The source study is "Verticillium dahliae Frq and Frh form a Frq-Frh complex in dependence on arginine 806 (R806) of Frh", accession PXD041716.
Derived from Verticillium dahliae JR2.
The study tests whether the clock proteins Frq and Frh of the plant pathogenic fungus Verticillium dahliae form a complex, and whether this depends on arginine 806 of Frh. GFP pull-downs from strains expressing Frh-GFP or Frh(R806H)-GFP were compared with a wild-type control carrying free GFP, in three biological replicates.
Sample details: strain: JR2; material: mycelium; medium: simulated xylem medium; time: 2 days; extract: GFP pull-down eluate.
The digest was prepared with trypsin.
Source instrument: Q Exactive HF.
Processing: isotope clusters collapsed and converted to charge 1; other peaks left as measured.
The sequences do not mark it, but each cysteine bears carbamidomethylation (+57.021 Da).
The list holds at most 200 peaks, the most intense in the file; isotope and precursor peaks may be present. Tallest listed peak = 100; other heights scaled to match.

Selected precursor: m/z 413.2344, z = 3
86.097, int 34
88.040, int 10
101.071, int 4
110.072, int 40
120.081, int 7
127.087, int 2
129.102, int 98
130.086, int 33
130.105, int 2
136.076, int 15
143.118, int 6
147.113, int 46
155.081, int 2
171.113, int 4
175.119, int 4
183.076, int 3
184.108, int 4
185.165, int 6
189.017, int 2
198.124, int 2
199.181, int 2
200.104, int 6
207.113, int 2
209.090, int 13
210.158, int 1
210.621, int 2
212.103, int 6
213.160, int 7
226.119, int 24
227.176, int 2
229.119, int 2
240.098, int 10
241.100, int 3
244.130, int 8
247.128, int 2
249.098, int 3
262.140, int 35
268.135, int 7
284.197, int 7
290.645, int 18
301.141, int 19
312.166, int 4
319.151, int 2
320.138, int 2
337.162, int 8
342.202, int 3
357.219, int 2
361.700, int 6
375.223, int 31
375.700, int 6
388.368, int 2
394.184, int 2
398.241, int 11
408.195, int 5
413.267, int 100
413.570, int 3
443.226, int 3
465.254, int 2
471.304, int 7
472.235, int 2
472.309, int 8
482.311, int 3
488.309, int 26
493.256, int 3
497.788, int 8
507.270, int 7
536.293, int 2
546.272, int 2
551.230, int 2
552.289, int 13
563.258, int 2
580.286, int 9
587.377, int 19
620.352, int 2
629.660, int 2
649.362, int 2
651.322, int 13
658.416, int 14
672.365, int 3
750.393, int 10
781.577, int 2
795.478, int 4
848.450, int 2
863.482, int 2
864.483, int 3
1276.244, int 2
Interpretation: DKAQHAVILDK (confidence 0.99)
Mods: none | Chemical formula: C54H92N16O17 | Cleavages seen: 8 of 10 | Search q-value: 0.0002
Ion assignments: Imm-L/I 86.097; a1 88.040; Imm-Q 101.071; Imm-H 110.072; y1-H2O 129.102; y1-NH3 130.086; y1-H2O M+1 130.105; int(AV-CO) 143.118; y1 147.113; int(AV) 171.113; int(VI-CO) 185.165; int(IL-CO) 199.181; int(AQ) 200.104; int(VI) 213.160; b2-H2O 226.119; int(IL) 227.176; int(LD) 229.119; b2 244.130; y2 262.140; int(AVI) 284.197; b5^2 290.645; int(AQH) 337.162; int(ILD) 342.202; y3-H2O 357.219; y3 375.223; b7^2 375.700; y7^2 398.241; b4 443.226; int(KAQH) 465.254; y4 488.309; y9^2 497.788; a5 552.289; b5-NH3 563.258; b5 580.286; y5 587.377; b6 651.322; y6 658.416; b7 750.393; y7 795.478; b8 863.482